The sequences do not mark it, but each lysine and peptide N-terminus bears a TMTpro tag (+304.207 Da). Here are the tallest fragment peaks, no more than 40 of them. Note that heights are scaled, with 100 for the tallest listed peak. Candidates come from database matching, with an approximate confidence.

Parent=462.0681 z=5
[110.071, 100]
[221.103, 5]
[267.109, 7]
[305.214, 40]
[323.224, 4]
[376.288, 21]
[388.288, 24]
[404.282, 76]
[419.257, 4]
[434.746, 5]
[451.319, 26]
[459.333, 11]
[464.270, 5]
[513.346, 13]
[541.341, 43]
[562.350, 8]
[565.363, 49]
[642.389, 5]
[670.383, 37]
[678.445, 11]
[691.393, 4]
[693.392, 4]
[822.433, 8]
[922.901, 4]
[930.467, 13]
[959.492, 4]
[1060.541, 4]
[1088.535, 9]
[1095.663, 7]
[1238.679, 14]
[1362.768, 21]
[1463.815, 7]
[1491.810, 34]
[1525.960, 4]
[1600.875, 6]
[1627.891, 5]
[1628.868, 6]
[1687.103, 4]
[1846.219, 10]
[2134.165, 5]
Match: VHEMEKEHLNK (99%)
Mods: only the fixed ones
Formula: C83[13C]21H171N21[15N]6O28S
Theoretical neutral mass: 2305.3034 Da
Error: +0.3 ppm
Explained intensity: 80%
Bonds covered: 9 of 10
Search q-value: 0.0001
From protein: Kinesin-1 heavy chain (Kif5b, Q61768)
Residues: 680-690
Ion assignments:
* 451.32 = y1
* 565.36 = y2
* 678.45 = y3
* 404.28 = b1
* 541.34 = b2
* 670.38 = b3
* 930.47 = b5
* 1362.77 = b6
* 1491.81 = b7
* 1628.87 = b8
* 376.29 = a1
* 513.35 = a2
* 642.39 = a3
* 1463.82 = a7
* 1600.88 = a8
* 267.11 = int(HE)
* 562.35 = int(EK)
* 691.39 = int(EKE)
* 693.39 = int(MEK)
* 822.43 = int(EMEK)
* 110.07 = imm(H)
* 305.21 = tag ion

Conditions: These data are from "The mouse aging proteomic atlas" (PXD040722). The sample was obtained from Mus musculus. Conditions of this sample: strain: C57BL/6J; genotype: wild type; mixed in run: ages 6, 15, 24 and 30 months. Proteins were digested with trypsin. The mass spectrometer was Orbitrap Fusion Lumos.